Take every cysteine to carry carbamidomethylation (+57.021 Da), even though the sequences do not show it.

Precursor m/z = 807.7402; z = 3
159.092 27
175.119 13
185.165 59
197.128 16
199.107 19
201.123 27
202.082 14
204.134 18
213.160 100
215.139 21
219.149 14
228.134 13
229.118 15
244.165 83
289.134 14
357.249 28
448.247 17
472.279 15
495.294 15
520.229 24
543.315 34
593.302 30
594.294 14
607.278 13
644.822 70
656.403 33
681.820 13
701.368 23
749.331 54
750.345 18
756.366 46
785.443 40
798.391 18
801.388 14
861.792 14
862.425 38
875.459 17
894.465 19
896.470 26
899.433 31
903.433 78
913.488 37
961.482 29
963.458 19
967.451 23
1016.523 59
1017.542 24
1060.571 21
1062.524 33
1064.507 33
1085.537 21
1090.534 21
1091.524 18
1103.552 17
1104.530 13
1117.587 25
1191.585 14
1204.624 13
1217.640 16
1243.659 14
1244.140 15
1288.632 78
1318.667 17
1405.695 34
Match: VNEHLYFISGGSGFQELADLPK
Estimated probability: 99%
PTMs: none; Elemental formula: C111H165N27O34; Precursor mass error: -1.0 ppm; Intensity explained: 39%; Bonds covered: 15 of 21; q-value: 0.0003; Protein match: Septum site-determining protein MinD (minD1, O67267); Location: 95-116; Organism: Aquifex aeolicus
Peak identities:
244.17: y2 +PK
357.25: y3 +L
472.28: y4 +D
543.32: y5 +A
656.40: y6 +L
785.44: y7 +E
913.49: y8 +Q
1060.57: y9 +F
1117.59: y10 +G
1204.62: y11 +S
1318.67: y13 +GG
1405.70: y14 +S
593.30: b5
756.37: b6 +Y
903.43: b7 +F
1016.52: b8 +I
1103.55: b9 +S
896.47: y8-NH3
448.25: y8-H2O²⁺
594.29: y11-NH3²⁺
1085.54: b9-H2O
202.08: int(SGG)

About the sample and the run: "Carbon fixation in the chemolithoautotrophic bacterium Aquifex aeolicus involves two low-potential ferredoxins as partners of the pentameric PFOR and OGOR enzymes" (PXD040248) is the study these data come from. Species sampled: Aquifex aeolicus. Experimental condition: strain: VF5; material: cells; medium: SME mineral medium with H2/CO2 and thiosulfate; time: late exponential phase; extract: soluble fraction. The digest was prepared with trypsin. Instrument: Q Exactive; fragmentation: HCD.